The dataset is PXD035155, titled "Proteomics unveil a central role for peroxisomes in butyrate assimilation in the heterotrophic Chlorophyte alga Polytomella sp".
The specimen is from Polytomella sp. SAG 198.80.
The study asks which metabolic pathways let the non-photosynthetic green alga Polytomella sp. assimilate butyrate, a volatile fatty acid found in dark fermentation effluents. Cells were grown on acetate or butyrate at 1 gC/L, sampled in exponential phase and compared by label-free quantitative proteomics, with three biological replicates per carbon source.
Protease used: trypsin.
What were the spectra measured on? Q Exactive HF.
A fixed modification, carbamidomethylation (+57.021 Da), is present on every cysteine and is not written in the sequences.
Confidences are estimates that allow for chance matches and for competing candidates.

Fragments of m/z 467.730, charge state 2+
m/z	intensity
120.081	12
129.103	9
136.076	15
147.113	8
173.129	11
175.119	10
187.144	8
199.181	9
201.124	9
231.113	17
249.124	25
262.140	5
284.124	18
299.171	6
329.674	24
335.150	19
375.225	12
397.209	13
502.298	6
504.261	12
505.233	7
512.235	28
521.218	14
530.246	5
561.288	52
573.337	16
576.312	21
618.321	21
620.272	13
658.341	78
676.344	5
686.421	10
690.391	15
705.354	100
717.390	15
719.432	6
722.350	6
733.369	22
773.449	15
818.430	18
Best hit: EFPGELDK
Estimated probability: 99%
Alternatives: none close
Chemical formula: C42H63N9O15 | Share of listed intensity explained: 40% | Cleavages seen: 5 of 7 | Measured neutral mass: 933.445 Da | Stretches of unproven order: E1-F2, G4-E5
Annotated peaks: 120.081 -> Imm-F; 129.103 -> y1-H2O; 147.113 -> y1; 249.124 -> a2; 262.140 -> y2; 284.124 -> internal PGE; 329.674 -> y6++; 375.225 -> y3; 397.209 -> internal PGEL; 512.235 -> internal PGELD; 561.288 -> y5; 658.341 -> y6